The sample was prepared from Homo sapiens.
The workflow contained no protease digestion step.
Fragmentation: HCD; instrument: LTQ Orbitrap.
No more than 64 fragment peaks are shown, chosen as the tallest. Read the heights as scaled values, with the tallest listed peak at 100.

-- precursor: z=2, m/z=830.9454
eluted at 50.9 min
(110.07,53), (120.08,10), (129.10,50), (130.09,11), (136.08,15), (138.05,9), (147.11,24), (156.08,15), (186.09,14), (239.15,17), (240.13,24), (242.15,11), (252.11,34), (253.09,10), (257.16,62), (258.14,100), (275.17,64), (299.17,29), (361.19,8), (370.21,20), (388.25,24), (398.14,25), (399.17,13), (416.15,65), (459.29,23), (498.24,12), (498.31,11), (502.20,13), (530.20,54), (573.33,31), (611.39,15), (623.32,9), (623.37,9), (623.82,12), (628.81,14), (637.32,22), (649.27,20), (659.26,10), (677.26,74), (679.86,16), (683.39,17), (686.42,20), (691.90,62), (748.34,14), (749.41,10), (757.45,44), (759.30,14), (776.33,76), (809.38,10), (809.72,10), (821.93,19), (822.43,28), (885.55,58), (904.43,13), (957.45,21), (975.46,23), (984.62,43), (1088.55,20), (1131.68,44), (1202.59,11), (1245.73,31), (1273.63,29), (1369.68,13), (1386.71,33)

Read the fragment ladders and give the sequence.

The precursor ion (m/z 830.9454, charge 2+) has a neutral mass of 1659.876 Da.

Series: y; read from: C-terminus; start: water plus a proton (19.018):
y1 147.11: +128.09 = K
y2 275.17: +128.06 = Q
y3 388.25: +113.08 = L/I
y4 459.29: +71.04 = A
y5 573.33: +114.04 = N
y6 686.42: +113.09 = L/I
y7 757.45: +71.03 = A
y8 885.55: +128.10 = K
y9 984.62: +99.07 = V
y10 1131.68: +147.06 = F
y11 1245.73: +114.05 = N
Subtract the last y ion from the whole peptide (MH+): 415.15 = a gap that this step does not resolve

b ladder, read from the N-terminal end, beginning with a proton (1.007):
b ion 416.15: +415.14 = a gap that this step does not resolve
b ion 530.20: +114.05 = N
b ion 677.26: +147.06 = F
b ion 776.33: +99.07 = V
b ion 904.43: +128.10 = K
b ion 975.46: +71.03 = A
b ion 1088.55: +113.09 = L/I
b ion 1202.59: +114.04 = N
b ion 1273.63: +71.04 = A
b ion 1386.71: +113.08 = L/I
From the final b ion to the full peptide (MH+, water subtracted): 256.16 = a gap (could be K + Q, in either order)

These singly charged ions give only part of the sequence: (415.14 Da)NFVKALNALQK. I and L are not distinguished.

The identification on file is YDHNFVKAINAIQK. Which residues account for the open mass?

The gap of 415.14 is YDH, calculated 415.149.
The whole peptide comes to 1659.873 Da, against 1659.876 measured.

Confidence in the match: firm, 99%
Matched peaks: 258.14 -> y2-NH3+, 776.33 -> b6+, 677.26 -> b5+, 416.15 -> b3+, 275.17 -> y2+, 257.16 -> y2-H2O+, 691.90 -> y12++, 885.55 -> y8+, 530.20 -> b4+, 110.07 -> imm(H), 129.10 -> y1-H2O+, 1131.68 -> y10+, 757.45 -> y7+, 984.62 -> y9+, 252.11 -> internal HN, 1386.71 -> b12+, 573.33 -> y5+, 1245.73 -> y11+, 1273.63 -> b11+, 299.17 -> internal AIN, 822.43 -> prec-NH3++, 398.14 -> b3-H2O+, 147.11 -> y1+, 388.25 -> y3+, 975.46 -> b8+, 459.29 -> y4+, 637.32 -> b11++, 957.45 -> b8-H2O+, 649.27 -> a5+, 1088.55 -> b9+, 686.42 -> y6+, 370.21 -> internal AINA, 821.93 -> prec-H2O++, 683.39 -> y12-NH3++, 136.08 -> imm(Y), 748.34 -> a6+, 186.09 -> internal NA, 759.30 -> b6-NH3+, 628.81 -> b11-NH3++, 502.20 -> a4+, 1369.68 -> b12-NH3+, 399.17 -> internal HNF, 904.43 -> b7+, 498.24 -> internal HNFV, 242.15 -> internal IQ, 1202.59 -> b10+, 130.09 -> y1-NH3+, 659.26 -> b5-H2O+, 749.41 -> y13++, 120.08 -> imm(F), 253.09 -> internal DH, 623.37 -> y11++, 361.19 -> internal NFV